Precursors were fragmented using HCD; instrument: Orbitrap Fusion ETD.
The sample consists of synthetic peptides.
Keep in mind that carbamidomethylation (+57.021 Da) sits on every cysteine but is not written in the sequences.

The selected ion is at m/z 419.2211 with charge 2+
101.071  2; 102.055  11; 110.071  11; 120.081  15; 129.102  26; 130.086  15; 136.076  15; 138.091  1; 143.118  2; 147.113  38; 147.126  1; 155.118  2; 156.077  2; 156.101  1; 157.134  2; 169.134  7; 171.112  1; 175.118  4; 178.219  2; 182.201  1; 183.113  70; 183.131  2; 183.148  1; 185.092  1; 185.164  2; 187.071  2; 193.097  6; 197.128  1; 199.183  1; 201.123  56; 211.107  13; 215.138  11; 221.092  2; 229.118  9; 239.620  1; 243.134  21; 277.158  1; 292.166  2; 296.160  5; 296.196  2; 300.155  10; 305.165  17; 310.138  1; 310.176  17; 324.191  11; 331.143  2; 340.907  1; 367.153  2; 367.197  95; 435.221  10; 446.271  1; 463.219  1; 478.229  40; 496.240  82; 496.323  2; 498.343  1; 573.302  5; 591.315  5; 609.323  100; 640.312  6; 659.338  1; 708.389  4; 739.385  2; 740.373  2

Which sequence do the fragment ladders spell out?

Neutral precursor mass: 836.428 Da, from m/z 419.2211 at charge 2+.

y ladder (C-terminus first), start = water + proton (19.018):
y1 147.113: +128.095 = K
y2 310.176: +163.063 = Y
y3 367.197: +57.021 = G
y4 496.240: +129.043 = E
y5 609.323: +113.083 = L/I
y6 708.389: +99.066 = V
Step from the last y ion to MH+: 129.05 = E

So the match is EVLEGYK, and its mass works out to 836.428 Da. The ladders do not distinguish L from I.

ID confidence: 99%
Assignments:
| m/z | ion |
|---|---|
| 102.055 | a1 |
| 129.102 | y1-H2O |
| 130.086 | y1-NH3 |
| 136.076 | Imm-Y |
| 147.113 | y1 |
| 187.071 | EG internal |
| 193.097 | GY-CO internal |
| 201.123 | a2 |
| 211.107 | b2-H2O |
| 215.138 | LE-CO internal |
| 221.092 | GY internal |
| 229.118 | b2 |
| 239.620 | y4-H2O^2+ |
| 243.134 | LE internal |
| 292.166 | y2-H2O |
| 296.160 | y5-H2O^2+ |
| 300.155 | LEG internal |
| 305.165 | y5^2+ |
| 310.176 | y2 |
| 324.191 | b3-H2O |
| 367.197 | y3 |
| 463.219 | LEGY internal |
| 478.229 | y4-H2O |
| 496.240 | y4 |
| 591.315 | y5-H2O |
| 609.323 | y5 |
| 708.389 | y6 |